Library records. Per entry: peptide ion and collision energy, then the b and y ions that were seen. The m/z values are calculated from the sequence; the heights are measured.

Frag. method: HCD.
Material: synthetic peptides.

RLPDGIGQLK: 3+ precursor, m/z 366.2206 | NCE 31
147.113, 28.3 "y1"
260.197, 40.5 "y2"
270.192, 71.9 "b2"
388.255, 1.2 "y3"
445.277, 99.2 "y4"
482.272, 51.4 "b4"
539.294, 100.0 "b5"
558.361, 3.3 "y5"
615.382, 7.4 "y6"
652.378, 1.3 "b6"
730.409, 1.6 "y7"

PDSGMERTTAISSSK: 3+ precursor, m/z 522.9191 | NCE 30
147.113, 8.2 "y1"
213.087, 17.2 "b2"
234.145, 5.8 "y2"
300.119, 2.7 "b3"
321.177, 3.4 "y3"
387.166, 1.1 "b7^2+"
408.209, 7.1 "y4"
475.767, 2.7 "y9^2+"
488.214, 1.1 "b9^2+"
521.293, 2.5 "y5"
523.732, 4.0 "b10^2+"
540.288, 3.2 "y10^2+"
580.274, 1.3 "b11^2+"
592.330, 2.8 "y6"
605.808, 3.9 "y11^2+"
623.790, 1.2 "b12^2+"
634.319, 14.5 "y12^2+"
677.835, 74.1 "y13^2+"
693.378, 1.0 "y7"
735.349, 100.0 "y14^2+"
1046.457, 2.5 "b10"

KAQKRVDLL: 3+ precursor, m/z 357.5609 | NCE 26
132.102, 100.0 "y1"
306.701, 3.0 "b5^2+"
356.235, 3.7 "b6^2+"
360.213, 11.2 "y3"
413.748, 93.0 "b7^2+"
456.293, 43.9 "b4"
470.290, 87.2 "b8^2+"
471.790, 7.6 "y8^2+"
612.394, 5.1 "b5"

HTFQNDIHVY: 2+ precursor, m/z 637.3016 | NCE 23
182.081, 1.9 "y1"
239.114, 17.0 "b2"
281.150, 5.8 "y2"
386.182, 1.3 "b3"
418.208, 10.6 "y3"
497.230, 80.8 "b8^2+"
514.241, 1.8 "b4"
531.293, 15.3 "y4"
546.765, 72.1 "b9^2+"
568.772, 1.6 "y9^2+"
628.284, 100.0 "b5"
646.320, 1.0 "y5"
743.311, 19.1 "b6"
760.362, 2.1 "y6"
856.395, 17.1 "b7"
888.421, 2.3 "y7"
993.454, 7.7 "b8"
1035.489, 16.9 "y8"
1136.537, 8.7 "y9"

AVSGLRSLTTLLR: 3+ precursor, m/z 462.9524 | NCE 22
171.113, 12.5 "b2"
175.119, 0.4 "y1"
201.147, 0.1 "y3^2+"
251.671, 0.4 "y4^2+"
258.145, 0.9 "b3"
288.203, 0.4 "y2"
292.679, 0.1 "b6^2+"
302.195, 0.4 "y5^2+"
315.166, 0.1 "b4"
336.195, 0.1 "b7^2+"
392.737, 0.2 "b8^2+"
401.287, 0.6 "y3"
428.250, 0.1 "b5"
443.261, 0.2 "b9^2+"
480.303, 0.5 "y8^2+"
502.335, 1.3 "y4"
536.846, 0.9 "y9^2+"
550.327, 0.1 "b11^2+"
565.356, 5.9 "y10^2+"
584.352, 0.1 "b6"
603.382, 1.9 "y5"
608.872, 100.0 "y11^2+"
658.406, 1.9 "y12^2+"
671.383, 0.1 "b7"
784.468, 0.3 "b8"
803.499, 0.1 "y7"
885.515, 0.1 "b9"

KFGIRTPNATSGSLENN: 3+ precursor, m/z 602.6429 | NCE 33
133.061, 61.6 "y1"
247.104, 20.7 "y2"
276.171, 5.4 "b2"
376.146, 2.0 "y3"
457.764, 2.4 "b8^2+"
493.283, 10.9 "b9^2+"
543.806, 14.7 "b10^2+"
587.322, 12.9 "b11^2+"
615.833, 34.0 "b12^2+"
659.349, 100.0 "b13^2+"
715.891, 32.8 "b14^2+"
780.412, 23.4 "b15^2+"
914.521, 3.1 "b8"
985.558, 6.3 "b9"

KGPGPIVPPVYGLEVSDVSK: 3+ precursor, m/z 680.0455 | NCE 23
147.113, 10.6 "y1"
234.145, 15.9 "y2"
333.213, 3.1 "y3"
373.732, 33.5 "b8^2+"
422.258, 55.7 "b9^2+"
438.737, 5.1 "y8^2+"
448.240, 15.2 "y4"
467.248, 3.3 "y9^2+"
471.792, 17.5 "b10^2+"
535.272, 42.7 "y5"
548.780, 46.5 "y10^2+"
550.335, 3.7 "b6"
553.324, 22.1 "b11^2+"
581.835, 84.2 "b12^2+"
634.341, 71.1 "y6"
638.377, 37.3 "b13^2+"
649.403, 74.0 "b7"
695.367, 69.8 "y13^2+"
702.898, 44.5 "b14^2+"
752.432, 9.9 "b15^2+"
763.383, 81.0 "y7"
843.509, 13.3 "b9"
853.462, 3.3 "b17^2+"
876.467, 24.7 "y8"
933.489, 71.5 "y9"
942.577, 100.0 "b10"
1096.552, 49.0 "y10"
1105.641, 16.4 "b11"
1162.662, 30.5 "b12"
1195.620, 4.6 "y11"

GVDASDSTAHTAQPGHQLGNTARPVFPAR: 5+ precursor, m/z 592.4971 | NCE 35
157.097, 43.2 "b2"
172.108, 1.8 "y3^2+"
175.119, 35.0 "y1"
272.124, 22.5 "b3"
343.209, 8.4 "y3"
457.272, 2.8 "y8^2+"
490.277, 4.6 "y4"
521.955, 20.3 "y14^3+"
540.962, 3.1 "y15^3+"
564.817, 3.5 "y10^2+"
573.313, 21.3 "y16^3+"
589.346, 2.4 "y5"
593.328, 52.5 "y11^2+"
639.678, 2.5 "y18^3+"
649.870, 65.8 "y12^2+"
673.361, 7.9 "y19^3+"
686.398, 34.8 "y6"
713.899, 83.2 "y13^2+"
719.047, 12.7 "y20^3+"
742.726, 2.1 "y21^3+"
776.409, 3.7 "y22^3+"
782.429, 25.2 "y14^2+"
805.419, 2.2 "y23^3+"
810.940, 17.8 "y15^2+"
843.762, 2.0 "y24^3+"
859.466, 100.0 "y16^2+"
872.757, 4.3 "b26^3+"
872.772, 4.3 "y25^3+"
923.495, 13.5 "y17^2+"
959.014, 22.1 "y18^2+"
1009.538, 21.6 "y19^2+"
1078.067, 5.6 "y20^2+"

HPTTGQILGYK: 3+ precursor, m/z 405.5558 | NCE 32
147.113, 52.7 "y1"
235.119, 63.7 "b2"
240.644, 5.6 "y4^2+"
297.186, 0.9 "y5^2+"
310.176, 31.0 "y2"
311.651, 1.0 "b6^2+"
336.167, 11.0 "b3"
367.198, 96.3 "y3"
368.193, 19.8 "b7^2+"
480.282, 100.0 "y4"
494.236, 11.2 "b5"
593.366, 29.9 "y5"
622.294, 9.1 "b6"
721.424, 1.1 "y6"

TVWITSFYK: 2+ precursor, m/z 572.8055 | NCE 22
147.113, 1.3 "y1"
201.123, 52.6 "b2"
310.176, 1.2 "y2"
387.203, 11.2 "b3"
457.245, 0.9 "y3"
472.747, 47.3 "y7^2+"
500.287, 3.0 "b4"
522.282, 2.0 "y8^2+"
544.277, 3.9 "y4"
601.334, 1.0 "b5"
645.324, 20.9 "y5"
688.366, 0.1 "b6"
758.408, 18.5 "y6"
944.488, 100.0 "y7"
998.498, 0.1 "b8"
1043.556, 0.5 "y8"

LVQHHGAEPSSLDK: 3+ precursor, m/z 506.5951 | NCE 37
147.113, 49.4 "y1"
213.160, 22.3 "b2"
262.140, 69.1 "y2"
323.674, 11.5 "y6^2+"
336.682, 9.4 "b6^2+"
372.201, 10.2 "b7^2+"
375.224, 18.4 "y3"
436.722, 9.9 "b8^2+"
462.256, 26.2 "y4"
485.249, 6.5 "b9^2+"
520.754, 37.4 "y10^2+"
549.288, 29.4 "y5"
589.283, 14.1 "y11^2+"
646.341, 100.0 "y6"
672.358, 5.6 "b6"
702.847, 10.2 "y13^2+"
743.395, 10.7 "b7"
775.383, 7.5 "y7"
846.420, 12.8 "y8"
872.437, 17.2 "b8"
903.442, 55.5 "y9"
1040.501, 48.6 "y10"
1143.554, 4.3 "b11"

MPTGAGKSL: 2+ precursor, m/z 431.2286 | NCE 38
132.102, 40.8 "y1"
219.134, 45.0 "y2"
229.101, 13.3 "b2"
238.147, 2.3 "y5^2+"
317.182, 3.1 "y7^2+"
330.148, 24.2 "b3"
347.229, 36.9 "y3"
365.708, 29.6 "y8^2+"
387.170, 4.0 "b4"
404.250, 44.8 "y4"
475.287, 21.2 "y5"
515.228, 1.6 "b6"
532.309, 77.3 "y6"
633.357, 100.0 "y7"
730.409, 27.3 "y8"